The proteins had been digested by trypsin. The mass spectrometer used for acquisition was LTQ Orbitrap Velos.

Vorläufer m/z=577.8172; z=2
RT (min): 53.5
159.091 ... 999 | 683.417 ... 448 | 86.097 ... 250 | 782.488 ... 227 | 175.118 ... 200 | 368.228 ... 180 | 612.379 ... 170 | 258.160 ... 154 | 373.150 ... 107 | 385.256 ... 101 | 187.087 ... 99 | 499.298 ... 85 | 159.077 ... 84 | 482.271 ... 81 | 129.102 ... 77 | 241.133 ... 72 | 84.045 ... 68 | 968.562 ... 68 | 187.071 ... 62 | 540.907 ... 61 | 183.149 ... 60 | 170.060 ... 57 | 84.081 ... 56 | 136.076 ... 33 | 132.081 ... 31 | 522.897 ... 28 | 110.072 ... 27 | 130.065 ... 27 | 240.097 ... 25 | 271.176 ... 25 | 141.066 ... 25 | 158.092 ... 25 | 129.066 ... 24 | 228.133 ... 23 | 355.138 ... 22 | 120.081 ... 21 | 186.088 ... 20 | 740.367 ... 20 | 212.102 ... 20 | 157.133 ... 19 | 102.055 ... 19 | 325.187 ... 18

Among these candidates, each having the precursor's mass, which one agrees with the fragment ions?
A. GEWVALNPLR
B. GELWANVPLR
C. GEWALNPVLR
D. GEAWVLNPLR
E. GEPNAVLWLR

GEWVALNPLR, candidate A.

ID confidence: high
Ions assigned:
175.118: y1
385.256: y3
499.298: y4
612.379: y5
683.417: y6
782.488: y7
968.562: y8
187.071: b2
373.150: b3
158.092: y1-NH3
271.176: y2-NH3
368.228: y3-NH3
482.271: y4-NH3
355.138: b3-H2O
159.077: a2
212.102: internal NP
228.133: internal LN
325.187: internal LNP
84.045: imm(E-H2O)
86.097: imm(L/I)
102.055: imm(E)
159.091: imm(W)